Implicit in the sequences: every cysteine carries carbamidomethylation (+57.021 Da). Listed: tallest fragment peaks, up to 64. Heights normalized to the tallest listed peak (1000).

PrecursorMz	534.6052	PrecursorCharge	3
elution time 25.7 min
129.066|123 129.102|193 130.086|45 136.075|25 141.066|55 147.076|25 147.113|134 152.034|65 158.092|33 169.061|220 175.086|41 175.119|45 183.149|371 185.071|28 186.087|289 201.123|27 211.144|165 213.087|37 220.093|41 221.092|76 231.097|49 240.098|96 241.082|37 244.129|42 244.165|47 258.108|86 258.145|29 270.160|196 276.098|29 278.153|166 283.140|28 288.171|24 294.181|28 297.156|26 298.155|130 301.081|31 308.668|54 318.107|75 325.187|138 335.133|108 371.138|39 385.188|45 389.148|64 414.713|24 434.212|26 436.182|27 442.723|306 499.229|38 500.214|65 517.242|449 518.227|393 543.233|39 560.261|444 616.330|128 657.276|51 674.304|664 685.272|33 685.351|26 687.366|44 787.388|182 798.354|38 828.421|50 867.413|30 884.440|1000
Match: SKETPAATEAPSSTPK, moderate
Neutral mass: 1600.794 Da
Assignments: y1 +K (147.113), y2 +P (244.165), y6 (616.330), y6++ (308.668), y7 +A (687.366), b7 (685.351), y1-H2O (129.102), y1-NH3 (130.086), b8-NH3++ (385.188)

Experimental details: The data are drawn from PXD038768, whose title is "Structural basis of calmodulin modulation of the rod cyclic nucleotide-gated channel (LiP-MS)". The material is from Bos taurus. Enzyme used for proteolysis: trypsin. The instrument was Orbitrap Exploris 480, and the fragmentation method was HCD.